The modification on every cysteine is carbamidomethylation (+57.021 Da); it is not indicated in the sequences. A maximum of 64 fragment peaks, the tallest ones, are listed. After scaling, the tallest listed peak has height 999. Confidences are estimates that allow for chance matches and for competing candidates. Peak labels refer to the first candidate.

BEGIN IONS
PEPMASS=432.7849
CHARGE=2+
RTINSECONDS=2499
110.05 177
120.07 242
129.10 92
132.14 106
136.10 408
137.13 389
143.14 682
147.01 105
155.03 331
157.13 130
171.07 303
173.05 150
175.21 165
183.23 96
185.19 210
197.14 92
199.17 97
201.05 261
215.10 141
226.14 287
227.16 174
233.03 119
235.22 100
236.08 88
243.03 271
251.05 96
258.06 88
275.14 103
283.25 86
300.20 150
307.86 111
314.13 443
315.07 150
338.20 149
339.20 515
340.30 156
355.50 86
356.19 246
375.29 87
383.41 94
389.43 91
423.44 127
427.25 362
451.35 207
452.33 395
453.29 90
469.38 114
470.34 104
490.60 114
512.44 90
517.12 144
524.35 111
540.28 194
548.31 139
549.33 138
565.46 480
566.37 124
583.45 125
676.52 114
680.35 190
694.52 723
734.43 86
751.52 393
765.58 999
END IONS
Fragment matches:
155.03	y1 +K(+8)
226.14	y2 +A
339.20	y3 +L
452.33	y4 +L
565.46	y5 +L
283.25	y5²⁺
694.52	y6 +E
765.58	y7 +A
383.41	y7²⁺
171.07	b2 +VA
300.20	b3 +E
143.14	a2
453.29	y4+i
566.37	y5+i
Candidate peptides:
  VAELLLAK(+8) [0.99]
Elemental formula: C34[13C]6H73N7[15N]2O11; Calculated mass: 863.5572 Da; Precursor error: -2.2 ppm; Cleavages seen: 7 of 7; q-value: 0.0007; Protein's organism: Homo sapiens; Observed mass: 863.555 Da; Order taken from the database: none

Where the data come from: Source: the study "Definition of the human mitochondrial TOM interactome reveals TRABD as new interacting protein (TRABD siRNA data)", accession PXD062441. Species: Homo sapiens. Recorded for this sample: strain: HEK293 Flp-In T-REx; material: whole cell lysate; medium: SILAC DMEM high glucose with 10% dialyzed FBS; time: 72 h after siRNA transfection; silac mix: TRABD siRNA versus non-targeting siRNA. Enzyme used for proteolysis: trypsin. Spectra were acquired by HCD fragmentation; the instrument was Orbitrap Ascend. Expect fragment mass errors of up to 0.5 m/z.